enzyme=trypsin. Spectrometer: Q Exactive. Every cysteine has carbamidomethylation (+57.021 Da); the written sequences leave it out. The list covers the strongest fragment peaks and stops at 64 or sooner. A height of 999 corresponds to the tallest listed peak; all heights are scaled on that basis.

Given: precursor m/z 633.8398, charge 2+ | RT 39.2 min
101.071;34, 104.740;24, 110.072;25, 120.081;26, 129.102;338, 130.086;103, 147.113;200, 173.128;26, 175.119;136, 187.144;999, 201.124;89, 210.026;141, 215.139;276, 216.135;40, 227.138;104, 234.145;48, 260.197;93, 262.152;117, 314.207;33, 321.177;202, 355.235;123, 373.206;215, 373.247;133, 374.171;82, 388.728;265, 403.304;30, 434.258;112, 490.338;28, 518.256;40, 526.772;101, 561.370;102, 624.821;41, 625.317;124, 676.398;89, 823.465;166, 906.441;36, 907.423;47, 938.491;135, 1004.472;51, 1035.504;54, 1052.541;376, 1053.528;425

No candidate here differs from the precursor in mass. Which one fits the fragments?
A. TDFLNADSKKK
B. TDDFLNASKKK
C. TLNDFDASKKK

C fits best. b and y ions with a match: 4 for A, 4 for B and 10 for C.

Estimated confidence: 0.99
Matched peaks: 120.081 imm F, 129.102 y1-H2O, 130.086 y1-NH3, 147.113 y1, 187.144 a2, 215.139 b2, 216.135 int. SK, 403.304 y3, 490.338 y4, 518.256 y9-NH3++, 526.772 y9++, 561.370 y5, 624.821 precursor-H2O++, 625.317 precursor-NH3++, 676.398 y6, 823.465 y7, 938.491 y8, 1035.504 y9-NH3, 1052.541 y9